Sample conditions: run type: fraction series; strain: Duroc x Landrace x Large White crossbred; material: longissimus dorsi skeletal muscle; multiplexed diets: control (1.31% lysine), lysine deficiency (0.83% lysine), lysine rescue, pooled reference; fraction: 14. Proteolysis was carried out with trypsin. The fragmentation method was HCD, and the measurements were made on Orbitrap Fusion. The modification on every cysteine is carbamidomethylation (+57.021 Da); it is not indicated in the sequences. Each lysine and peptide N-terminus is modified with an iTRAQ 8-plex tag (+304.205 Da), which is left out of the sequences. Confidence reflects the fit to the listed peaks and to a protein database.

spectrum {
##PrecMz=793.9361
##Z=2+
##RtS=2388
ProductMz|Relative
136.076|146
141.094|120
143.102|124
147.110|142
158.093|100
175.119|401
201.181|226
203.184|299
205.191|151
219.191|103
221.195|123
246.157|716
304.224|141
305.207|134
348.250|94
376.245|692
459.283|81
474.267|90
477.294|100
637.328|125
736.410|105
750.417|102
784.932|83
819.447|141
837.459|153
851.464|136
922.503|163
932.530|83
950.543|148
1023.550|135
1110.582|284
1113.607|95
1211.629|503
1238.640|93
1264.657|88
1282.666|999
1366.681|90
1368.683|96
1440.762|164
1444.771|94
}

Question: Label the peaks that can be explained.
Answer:
136.076 → imm(Y)
158.093 → y1-NH3+
175.119 → y1+
246.157 → y2+
348.250 → a1+
376.245 → b1+
459.283 → b2-H2O+
474.267 → y4+
477.294 → b2+
637.328 → y5+
736.410 → b5+
750.417 → y6+
784.932 → p-H2O++
819.447 → b6-H2O+
837.459 → b6+
851.464 → y7+
922.503 → y8+
932.530 → b7-H2O+
950.543 → b7+
1023.550 → y9+
1110.582 → y10+
1113.607 → b8+
1211.629 → y11+

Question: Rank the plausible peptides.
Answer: ATSTATLYVEAR - near certain, 99%

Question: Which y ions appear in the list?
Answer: y1, y2, y4, y5, y6, y7, y8, y9, y10 and y11.